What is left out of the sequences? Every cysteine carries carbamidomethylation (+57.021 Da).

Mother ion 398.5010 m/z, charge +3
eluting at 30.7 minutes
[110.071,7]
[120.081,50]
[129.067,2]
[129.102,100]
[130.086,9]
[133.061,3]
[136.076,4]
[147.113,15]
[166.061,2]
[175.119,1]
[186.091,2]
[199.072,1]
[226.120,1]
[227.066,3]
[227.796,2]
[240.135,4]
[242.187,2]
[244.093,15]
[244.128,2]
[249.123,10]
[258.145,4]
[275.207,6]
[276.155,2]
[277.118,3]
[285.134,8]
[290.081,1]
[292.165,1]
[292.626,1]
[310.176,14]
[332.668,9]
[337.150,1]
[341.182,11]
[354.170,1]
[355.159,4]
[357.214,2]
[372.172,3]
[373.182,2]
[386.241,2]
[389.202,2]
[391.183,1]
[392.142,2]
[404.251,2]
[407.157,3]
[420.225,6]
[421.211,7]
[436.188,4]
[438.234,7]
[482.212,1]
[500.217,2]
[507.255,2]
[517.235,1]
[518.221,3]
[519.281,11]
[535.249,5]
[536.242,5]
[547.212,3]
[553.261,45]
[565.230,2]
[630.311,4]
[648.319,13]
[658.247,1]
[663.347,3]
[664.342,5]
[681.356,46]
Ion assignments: 110.071: H immonium, 120.081: F immonium, 129.102: y1-H2O, 130.086: y1-NH3, 147.113: y1, 258.145: y2-H2O, 276.155: y2, 285.134: b2, 372.172: b3, 436.188: y3, 482.212: b4-H2O, 500.217: b4, 547.212: y4-H2O, 565.230: y4
Candidate: FHSQEECEK
Conf.: 99%
Close rivals: none close
Monoisotopic mass: 1192.4819 Da
Precursor error: -0.6 ppm
Matched intensity: 42%
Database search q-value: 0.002
Source protein: Collagen alpha-3(VI) chain (Col6a3, E9PWQ3)
Residues: 3268-3276
Observed mass: 1192.481 Da
Residues whose order the peaks leave open: F1-H2

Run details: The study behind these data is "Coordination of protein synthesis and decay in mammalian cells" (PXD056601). The sample analysed here came from Mus musculus. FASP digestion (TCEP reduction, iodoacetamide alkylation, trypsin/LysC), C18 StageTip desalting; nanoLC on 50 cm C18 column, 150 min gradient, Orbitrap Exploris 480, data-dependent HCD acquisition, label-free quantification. Proteins were subjected to digestion with trypsin. Data were collected with HCD fragmentation on Orbitrap Exploris 480.